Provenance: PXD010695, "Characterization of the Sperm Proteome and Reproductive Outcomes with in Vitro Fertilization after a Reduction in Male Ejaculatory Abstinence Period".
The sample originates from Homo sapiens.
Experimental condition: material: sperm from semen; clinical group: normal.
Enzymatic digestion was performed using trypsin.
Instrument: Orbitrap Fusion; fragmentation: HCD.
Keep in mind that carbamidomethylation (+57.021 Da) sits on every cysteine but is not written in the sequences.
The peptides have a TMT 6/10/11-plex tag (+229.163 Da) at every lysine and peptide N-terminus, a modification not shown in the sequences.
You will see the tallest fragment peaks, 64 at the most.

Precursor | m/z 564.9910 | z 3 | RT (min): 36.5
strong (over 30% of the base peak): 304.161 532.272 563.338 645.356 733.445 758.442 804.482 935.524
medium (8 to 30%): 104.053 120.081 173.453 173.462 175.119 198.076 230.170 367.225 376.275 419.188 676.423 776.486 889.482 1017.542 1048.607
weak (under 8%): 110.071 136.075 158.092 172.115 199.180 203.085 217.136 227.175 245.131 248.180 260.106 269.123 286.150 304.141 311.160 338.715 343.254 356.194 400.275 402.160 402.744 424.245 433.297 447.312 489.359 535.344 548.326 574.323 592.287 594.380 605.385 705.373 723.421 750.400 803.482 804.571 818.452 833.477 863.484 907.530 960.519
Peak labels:
* 804.482 = b6
* 304.161 = y2
* 733.445 = b5
* 645.356 = y5
* 935.524 = b7
* 758.442 = y6
* 563.338 = b3
* 532.272 = y4
* 104.053 = immonium M
* 889.482 = y7
* 175.119 = y1
* 419.188 = y3
* 776.486 = a6
* 676.423 = b4
* 230.170 = cleaved tag
* 1048.607 = b8
* 1017.542 = y9
* 199.180 = int. LL-CO
* 217.136 = int. ML-CO
* 535.344 = a3
* 400.275 = b2
* 907.530 = a7
* 343.254 = b1
* 136.075 = immonium Y
* 245.131 = int. ML
* 158.092 = y1-NH3
* 227.175 = int. LL
* 960.519 = y8
* 402.160 = y3-NH3
* 260.106 = int. GAM
* 203.085 = int. AM
* 286.150 = y2-H2O
Top hit: IGYLGAMLLLDER (firm)
PTMs: only the fixed ones
Precursor mass error: +1.7 ppm
Explained intensity: 80%
Cleavages seen: 12 of 12
Protein match: AP-1 complex subunit gamma-1 (AP1G1, O43747)
Residues: 84-96